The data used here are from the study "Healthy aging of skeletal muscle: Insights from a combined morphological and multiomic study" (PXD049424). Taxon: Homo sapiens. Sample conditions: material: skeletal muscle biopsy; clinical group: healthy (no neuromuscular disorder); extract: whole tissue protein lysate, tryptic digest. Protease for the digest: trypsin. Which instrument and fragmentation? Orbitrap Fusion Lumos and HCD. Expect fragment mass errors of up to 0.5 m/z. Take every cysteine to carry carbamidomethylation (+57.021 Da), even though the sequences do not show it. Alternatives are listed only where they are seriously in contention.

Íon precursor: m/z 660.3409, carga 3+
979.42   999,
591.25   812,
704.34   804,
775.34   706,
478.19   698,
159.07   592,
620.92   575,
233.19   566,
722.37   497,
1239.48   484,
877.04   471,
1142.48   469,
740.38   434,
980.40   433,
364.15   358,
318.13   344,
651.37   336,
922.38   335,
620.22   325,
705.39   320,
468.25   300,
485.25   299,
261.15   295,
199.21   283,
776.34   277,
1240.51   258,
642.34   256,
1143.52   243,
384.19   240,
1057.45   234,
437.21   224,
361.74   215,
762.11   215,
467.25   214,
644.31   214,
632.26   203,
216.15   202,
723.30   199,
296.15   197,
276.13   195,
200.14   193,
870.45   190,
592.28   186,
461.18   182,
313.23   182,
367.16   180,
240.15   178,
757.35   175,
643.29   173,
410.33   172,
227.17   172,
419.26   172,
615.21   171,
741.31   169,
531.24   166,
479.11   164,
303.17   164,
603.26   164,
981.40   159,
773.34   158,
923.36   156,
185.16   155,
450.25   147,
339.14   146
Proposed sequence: QALATPSAPYGFALLNCGK
Estimated confidence: 99%
Mods: only the fixed ones
Precursor mass error: +1.3 ppm
Intensity explained: 61%
Bond coverage: 12 of 18
Protein: Myomesin-3 (MYOM3, Q5VTT5)
Residues: 695-713
Observed mass: 1978.001 Da
Fragment matches:
979.42   999 = y9,
591.25   812 = y5,
704.34   804 = y6,
775.34   706 = y7,
478.19   698 = y4,
159.07   592 = ?,
620.92   575 = ?,
233.19   566 = ?,
722.37   497 = b8-H2O,
1239.48   484 = y11,
877.04   471 = ?,
1142.48   469 = y10,
740.38   434 = b8,
980.40   433 = y9+i,
364.15   358 = y3,
318.13   344 = ?,
651.37   336 = ?,
922.38   335 = y8,
620.22   325 = y11²⁺,
705.39   320 = y6+i,
468.25   300 = b5-NH3,
485.25   299 = b5,
261.15   295 = ?,
199.21   283 = ?,
776.34   277 = y7+i,
1240.51   258 = y11+i,
642.34   256 = ?,
1143.52   243 = y10+i,
384.19   240 = b4,
1057.45   234 = b11,
437.21   224 = ?,
361.74   215 = ?,
762.11   215 = ?,
467.25   214 = b5-H2O,
644.31   214 = ?,
632.26   203 = ?,
216.15   202 = ?,
723.30   199 = ?,
296.15   197 = b3-NH3 or y5²⁺,
276.13   195 = ?,
200.14   193 = ?,
870.45   190 = ?,
592.28   186 = y5+i,
461.18   182 = y4-NH3,
313.23   182 = b3,
367.16   180 = b4-NH3,
240.15   178 = ?,
757.35   175 = y7-H2O,
643.29   173 = ?,
410.33   172 = b9-H2O²⁺,
227.17   172 = ?,
419.26   172 = b9²⁺,
615.21   171 = ?,
741.31   169 = b8+i,
531.24   166 = ?,
479.11   164 = y4+i,
303.17   164 = ?,
603.26   164 = b12²⁺,
981.40   159 = ?,
773.34   158 = ?,
923.36   156 = y8+i,
185.16   155 = ?,
450.25   147 = ?,
339.14   146 = ?